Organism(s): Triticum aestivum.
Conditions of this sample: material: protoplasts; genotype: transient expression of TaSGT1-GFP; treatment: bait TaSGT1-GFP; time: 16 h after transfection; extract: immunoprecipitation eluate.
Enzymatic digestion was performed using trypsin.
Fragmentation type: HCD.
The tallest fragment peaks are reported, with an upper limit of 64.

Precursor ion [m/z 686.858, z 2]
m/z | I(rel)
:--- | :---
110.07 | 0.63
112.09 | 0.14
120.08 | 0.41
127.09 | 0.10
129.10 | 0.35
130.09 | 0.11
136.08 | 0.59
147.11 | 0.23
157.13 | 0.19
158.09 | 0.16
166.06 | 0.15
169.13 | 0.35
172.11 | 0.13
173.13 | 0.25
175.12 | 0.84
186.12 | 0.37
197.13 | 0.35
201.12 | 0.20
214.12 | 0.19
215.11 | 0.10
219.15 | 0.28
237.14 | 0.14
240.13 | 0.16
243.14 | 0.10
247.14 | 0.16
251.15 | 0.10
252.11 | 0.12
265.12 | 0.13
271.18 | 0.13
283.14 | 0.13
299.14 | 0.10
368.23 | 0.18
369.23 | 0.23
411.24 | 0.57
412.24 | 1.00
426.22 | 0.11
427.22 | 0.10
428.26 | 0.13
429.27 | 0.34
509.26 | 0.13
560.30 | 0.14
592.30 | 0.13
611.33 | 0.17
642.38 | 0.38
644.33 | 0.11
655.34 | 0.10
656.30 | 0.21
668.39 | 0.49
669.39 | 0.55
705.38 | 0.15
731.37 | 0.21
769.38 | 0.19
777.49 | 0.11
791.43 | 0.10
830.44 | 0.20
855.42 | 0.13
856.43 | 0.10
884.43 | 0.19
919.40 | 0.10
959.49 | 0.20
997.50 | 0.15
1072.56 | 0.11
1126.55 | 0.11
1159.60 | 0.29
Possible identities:
1. NVSLEVSSPGVER | firm, 99%
Modifications: none; Chemical formula: C57H97N17O22; Cleavages seen: 7 of 12; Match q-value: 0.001
Marked peaks:
m/z 175.12: y1
m/z 644.33: y6
m/z 731.37: y7
m/z 830.44: y8
m/z 959.49: y9
m/z 1072.56: y10
m/z 1159.60: y11
m/z 214.12: b2
m/z 158.09: y1-NH3
m/z 283.14: b3-H2O
m/z 186.12: a2
m/z 112.09: imm. R-NH3